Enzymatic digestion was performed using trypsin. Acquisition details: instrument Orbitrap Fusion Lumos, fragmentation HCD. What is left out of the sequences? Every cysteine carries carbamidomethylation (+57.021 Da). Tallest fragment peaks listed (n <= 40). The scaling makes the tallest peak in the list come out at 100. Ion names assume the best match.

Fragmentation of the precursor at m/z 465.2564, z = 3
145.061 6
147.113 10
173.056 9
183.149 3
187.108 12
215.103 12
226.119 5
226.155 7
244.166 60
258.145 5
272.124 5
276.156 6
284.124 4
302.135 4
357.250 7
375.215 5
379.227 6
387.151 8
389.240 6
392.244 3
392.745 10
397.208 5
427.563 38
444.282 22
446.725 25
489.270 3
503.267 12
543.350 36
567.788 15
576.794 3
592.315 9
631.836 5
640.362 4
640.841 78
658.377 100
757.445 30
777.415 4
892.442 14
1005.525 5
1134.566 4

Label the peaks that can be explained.
147.113 y(1), 276.156 y(2), 389.240 y(3), 592.315 y(9)^2, 640.841 y(10)^2, 427.563 y(10)^3, 1005.525 b(8), 503.267 b(8)^2, 258.145 y(2)-H2O, 631.836 y(10)-H2O^2, 183.149 a(2), 777.415 int. PIRSWH

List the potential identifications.
IPIRSWHDIEK
Posterior probability: 98%